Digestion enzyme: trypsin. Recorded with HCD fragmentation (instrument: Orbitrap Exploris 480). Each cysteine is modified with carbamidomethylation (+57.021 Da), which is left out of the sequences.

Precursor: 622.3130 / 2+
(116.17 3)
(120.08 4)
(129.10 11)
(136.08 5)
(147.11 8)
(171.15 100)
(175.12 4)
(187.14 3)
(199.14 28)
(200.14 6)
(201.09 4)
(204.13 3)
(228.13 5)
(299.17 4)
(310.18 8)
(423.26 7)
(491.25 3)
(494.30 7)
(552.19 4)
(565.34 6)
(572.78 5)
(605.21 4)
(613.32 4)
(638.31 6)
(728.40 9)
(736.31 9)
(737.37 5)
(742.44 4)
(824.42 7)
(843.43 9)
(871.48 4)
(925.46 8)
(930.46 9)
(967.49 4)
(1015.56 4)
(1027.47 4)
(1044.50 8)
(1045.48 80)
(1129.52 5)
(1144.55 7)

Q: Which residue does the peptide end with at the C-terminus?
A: Lysine (K)

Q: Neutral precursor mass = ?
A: First m/z − 1.00728, then × 2: 1242.611 Da.

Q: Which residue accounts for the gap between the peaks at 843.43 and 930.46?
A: Measured gap 87.03 versus residue mass 87.03: a match to serine (S).

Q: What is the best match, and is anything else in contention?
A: VVN[+0.9840]SDYAAIYK
Estimated confidence: 99%

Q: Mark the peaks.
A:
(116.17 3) ?
(120.08 4) ?
(129.10 11) y1-H2O
(136.08 5) Y immonium
(147.11 8) y1
(171.15 100) a2
(175.12 4) ?
(187.14 3) ?
(199.14 28) b2
(200.14 6) ?
(201.09 4) ?
(204.13 3) ?
(228.13 5) ?
(299.17 4) ?
(310.18 8) y2
(423.26 7) y3
(491.25 3) ?
(494.30 7) y4
(552.19 4) ?
(565.34 6) y5
(572.78 5) y10²⁺
(605.21 4) ?
(613.32 4) ?
(638.31 6) ?
(728.40 9) y6
(736.31 9) ?
(737.37 5) ?
(742.44 4) ?
(824.42 7) ?
(843.43 9) y7
(871.48 4) ?
(925.46 8) ?
(930.46 9) y8
(967.49 4) ?
(1015.56 4) ?
(1027.47 4) y9-H2O
(1044.50 8) ?
(1045.48 80) y9
(1129.52 5) ?
(1144.55 7) y10

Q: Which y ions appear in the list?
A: y1, y2, y3, y4, y5, y6, y7, y8, y9 and y10.

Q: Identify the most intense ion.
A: The signal at m/z 171.15 is annotated a2: the first 2 residues (VV), charge 1+, minus CO.